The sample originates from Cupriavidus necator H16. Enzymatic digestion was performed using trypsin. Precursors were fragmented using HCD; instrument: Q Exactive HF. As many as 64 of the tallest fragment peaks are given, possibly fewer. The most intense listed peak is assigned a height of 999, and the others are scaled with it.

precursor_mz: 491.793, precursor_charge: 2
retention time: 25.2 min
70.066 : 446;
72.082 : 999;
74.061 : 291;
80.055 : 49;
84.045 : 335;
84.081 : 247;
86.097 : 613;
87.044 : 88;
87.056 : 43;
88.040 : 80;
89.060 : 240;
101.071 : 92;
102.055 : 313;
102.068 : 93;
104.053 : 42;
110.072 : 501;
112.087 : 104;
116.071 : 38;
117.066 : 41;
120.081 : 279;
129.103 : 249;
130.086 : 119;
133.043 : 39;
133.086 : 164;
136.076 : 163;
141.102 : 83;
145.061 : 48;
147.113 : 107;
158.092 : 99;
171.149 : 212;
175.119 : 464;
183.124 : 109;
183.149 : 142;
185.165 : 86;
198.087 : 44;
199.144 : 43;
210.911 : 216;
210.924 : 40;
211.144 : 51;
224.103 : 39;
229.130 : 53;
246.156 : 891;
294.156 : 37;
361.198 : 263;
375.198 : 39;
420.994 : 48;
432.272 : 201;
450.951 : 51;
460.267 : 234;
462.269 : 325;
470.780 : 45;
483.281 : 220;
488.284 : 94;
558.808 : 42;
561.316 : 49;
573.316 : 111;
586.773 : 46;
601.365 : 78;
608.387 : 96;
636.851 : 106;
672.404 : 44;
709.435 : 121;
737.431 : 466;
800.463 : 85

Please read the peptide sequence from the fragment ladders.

Precursor record: m/z 491.793 | charge 2+ | neutral mass 981.571 Da.

Reading from the C-terminal end, the y series starts at water plus a proton (19.018):
y1 175.119: +156.101 = R
y2 246.156: +71.037 = A
y3 375.198: +129.042 = E
y4 488.284: +113.086 = L/I
y5 601.365: +113.081 = L/I
y6 672.404: +71.039 = A
y ion 800.463: +128.059 = a gap consistent with Q, or A + G
The gap from the last y ion to the whole peptide (MH+) is 182.12, which corresponds to R with the terminal +26.02

Series: b; read from: N-terminus; start: a proton (1.007):
b1 183.124: +182.117 = R with the terminal +26.02
b ion 608.387: +425.263 = a gap, not read here
b ion 737.431: +129.044 = E
What is left from the last b ion to MH+ less water: 227.14 = a gap consistent with A + R, or L/I + N, or Q + V

These steps get as far as (+26)-R[gap 128.059]ALLEAR, leaving the gaps open. Mass does not tell L from I, so L stands for either.

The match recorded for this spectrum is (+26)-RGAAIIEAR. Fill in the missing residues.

- GA: calculated 128.059, observed 128.059
The peptide's calculated mass is 981.572 Da.

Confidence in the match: probable, 85%
Identified fragments: 84.045: imm(E-H2O) | 86.097: imm(L/I) | 102.055: imm(E) | 112.087: imm(R-NH3) | 158.092: y1-NH3+ | 175.119: y1+ | 183.124: b1+ | 229.130: y2-NH3+ | 246.156: y2+ | 294.156: b3-NH3+ | 375.198: y3+ | 483.281: precursor-NH3++ | 488.284: y4+ | 601.365: y5+ | 608.387: b6+ | 672.404: y6+ | 709.435: a7+ | 737.431: b7+ | 800.463: y8+